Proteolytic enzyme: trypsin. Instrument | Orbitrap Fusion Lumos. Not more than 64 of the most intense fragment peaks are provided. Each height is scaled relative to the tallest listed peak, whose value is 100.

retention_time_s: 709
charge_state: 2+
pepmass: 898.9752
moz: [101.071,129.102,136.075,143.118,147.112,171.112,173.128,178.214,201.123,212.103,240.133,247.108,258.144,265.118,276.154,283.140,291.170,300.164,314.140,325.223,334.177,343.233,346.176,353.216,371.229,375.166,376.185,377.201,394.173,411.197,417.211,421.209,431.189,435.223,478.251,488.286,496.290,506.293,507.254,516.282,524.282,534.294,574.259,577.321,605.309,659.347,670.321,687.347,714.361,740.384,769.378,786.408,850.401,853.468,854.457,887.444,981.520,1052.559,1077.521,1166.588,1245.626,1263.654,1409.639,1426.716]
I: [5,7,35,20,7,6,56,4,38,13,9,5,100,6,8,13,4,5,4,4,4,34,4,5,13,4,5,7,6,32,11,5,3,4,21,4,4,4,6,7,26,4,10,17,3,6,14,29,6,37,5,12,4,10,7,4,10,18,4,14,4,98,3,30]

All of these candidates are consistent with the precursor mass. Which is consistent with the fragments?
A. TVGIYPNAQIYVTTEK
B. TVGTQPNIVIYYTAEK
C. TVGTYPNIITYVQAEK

Choice A, TVGIYPNAQIYVTTEK.

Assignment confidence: 99%
Peak labels: {"imm. Q": 101.071, "y1-H2O": 129.102, "imm. Y": 136.075, "GI-CO internal": 143.118, "y1": 147.112, "GI internal": 171.112, "a2": 173.128, "b2": 201.123, "PN internal": 212.103, "b3-H2O": 240.133, "b3": 258.144, "y2": 276.154, "PNA internal": 283.140, "GIY internal": 334.177, "a4": 343.233, "b4-H2O": 353.216, "b4": 371.229, "YPN internal": 375.166, "y3": 377.201, "PNAQ internal": 411.197, "y4": 478.251, "a5": 506.293, "b5-H2O": 516.282, "PNAQI internal": 524.282, "b5": 534.294, "y5": 577.321, "PNAQIY internal": 687.347, "y6": 740.384, "y7": 853.468, "y8": 981.520, "y9": 1052.559, "y10": 1166.588, "y11-H2O": 1245.626, "y11": 1263.654, "y12": 1426.716}